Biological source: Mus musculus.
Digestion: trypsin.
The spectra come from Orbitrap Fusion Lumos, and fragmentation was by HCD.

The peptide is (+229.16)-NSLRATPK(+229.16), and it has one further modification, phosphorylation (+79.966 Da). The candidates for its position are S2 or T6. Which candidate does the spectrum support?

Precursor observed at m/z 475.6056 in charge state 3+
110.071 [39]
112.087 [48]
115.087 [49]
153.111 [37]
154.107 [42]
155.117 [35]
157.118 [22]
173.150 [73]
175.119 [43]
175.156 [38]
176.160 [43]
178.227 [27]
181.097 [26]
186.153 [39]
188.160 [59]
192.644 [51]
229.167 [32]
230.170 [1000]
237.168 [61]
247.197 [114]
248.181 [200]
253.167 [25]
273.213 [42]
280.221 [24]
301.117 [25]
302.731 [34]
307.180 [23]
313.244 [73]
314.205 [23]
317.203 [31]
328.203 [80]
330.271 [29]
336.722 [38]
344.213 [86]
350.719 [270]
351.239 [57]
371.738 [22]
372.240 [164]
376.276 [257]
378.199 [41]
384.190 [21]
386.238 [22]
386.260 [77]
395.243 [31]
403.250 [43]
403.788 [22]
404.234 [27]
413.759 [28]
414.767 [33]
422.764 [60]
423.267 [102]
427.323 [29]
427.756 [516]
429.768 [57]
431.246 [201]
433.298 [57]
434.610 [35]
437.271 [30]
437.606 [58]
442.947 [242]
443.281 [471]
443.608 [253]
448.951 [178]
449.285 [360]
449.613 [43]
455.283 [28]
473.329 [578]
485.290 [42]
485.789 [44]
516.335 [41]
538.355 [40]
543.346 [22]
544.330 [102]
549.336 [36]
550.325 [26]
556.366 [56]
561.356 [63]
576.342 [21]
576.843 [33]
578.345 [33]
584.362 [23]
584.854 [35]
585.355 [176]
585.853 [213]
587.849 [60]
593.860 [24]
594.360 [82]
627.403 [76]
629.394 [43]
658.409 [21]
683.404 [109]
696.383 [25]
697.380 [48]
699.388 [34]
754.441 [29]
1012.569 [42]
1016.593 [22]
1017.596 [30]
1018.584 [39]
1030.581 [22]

When tested against b4++ at 350.719, b2 at 431.246 and b3 at 544.330, the placement at T6 holds and the placement at S2 does not. T6 is the site: (+229.16)-NSLRAT(+79.97)PK(+229.16).

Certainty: 0.99
Identified fragments: whole tag 230.170, y2 473.329, b6-H3PO4++ 427.756, b4++ 350.719, y1 376.276, parent-H3PO4+++ 442.947, b2 431.246, b4-NH3 683.404, b3 544.330, b1 344.213, y4-H3PO4 627.403, y2++ 237.168, y3-H3PO4 556.366, Imm-R-NH3 112.087, a2 403.250, a3 516.335, b5-NH3 754.441, y4-H3PO4++ 314.205, b5++ 386.238